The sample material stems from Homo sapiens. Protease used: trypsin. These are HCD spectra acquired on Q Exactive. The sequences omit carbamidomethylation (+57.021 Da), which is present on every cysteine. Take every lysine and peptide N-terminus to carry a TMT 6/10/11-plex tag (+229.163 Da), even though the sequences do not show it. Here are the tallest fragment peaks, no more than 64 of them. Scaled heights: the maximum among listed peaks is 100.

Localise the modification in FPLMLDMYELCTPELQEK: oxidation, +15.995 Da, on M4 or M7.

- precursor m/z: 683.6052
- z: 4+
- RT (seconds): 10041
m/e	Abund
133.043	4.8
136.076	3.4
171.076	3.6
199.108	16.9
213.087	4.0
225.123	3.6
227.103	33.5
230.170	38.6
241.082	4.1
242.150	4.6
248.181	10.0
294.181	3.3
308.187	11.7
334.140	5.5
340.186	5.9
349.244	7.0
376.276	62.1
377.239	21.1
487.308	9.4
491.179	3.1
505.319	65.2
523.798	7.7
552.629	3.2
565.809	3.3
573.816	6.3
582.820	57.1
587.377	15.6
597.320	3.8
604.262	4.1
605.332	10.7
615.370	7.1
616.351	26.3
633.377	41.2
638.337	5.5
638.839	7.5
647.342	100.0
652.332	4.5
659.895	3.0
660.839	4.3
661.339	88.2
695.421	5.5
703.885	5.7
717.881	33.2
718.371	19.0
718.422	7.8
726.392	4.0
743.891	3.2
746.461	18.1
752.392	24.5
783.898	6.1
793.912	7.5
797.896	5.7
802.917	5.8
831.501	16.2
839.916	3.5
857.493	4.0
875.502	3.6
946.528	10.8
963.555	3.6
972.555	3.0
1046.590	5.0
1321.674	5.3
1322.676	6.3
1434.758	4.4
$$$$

So it is M7: FPLMLDM[Oxidation]YELCTPELQEK. Compatible with b4 at 718.422, b5 at 831.501 and b6 at 946.528: M7. Not compatible: M4.

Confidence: fairly high, 90%
Assigned peaks: 505.319 y2 | 376.276 y1 | 633.377 y3 | 230.170 whole tag | 616.351 y3-NH3 | 377.239 b1 | 746.461 y4 | 831.501 b5 | 587.377 b3 | 308.187 y3-H2O²⁺ | 946.528 b6 | 487.308 y2-H2O | 718.422 b4 | 615.370 y3-H2O | 349.244 a1 | 1322.676 b9-CH4SO 13C | 340.186 internal PEL | 1321.674 b9-CH4SO | 133.043 immonium C(cam) | 1434.758 b10-CH4SO | 857.493 y5-H2O | 875.502 y5 | 136.076 immonium Y | 972.555 y6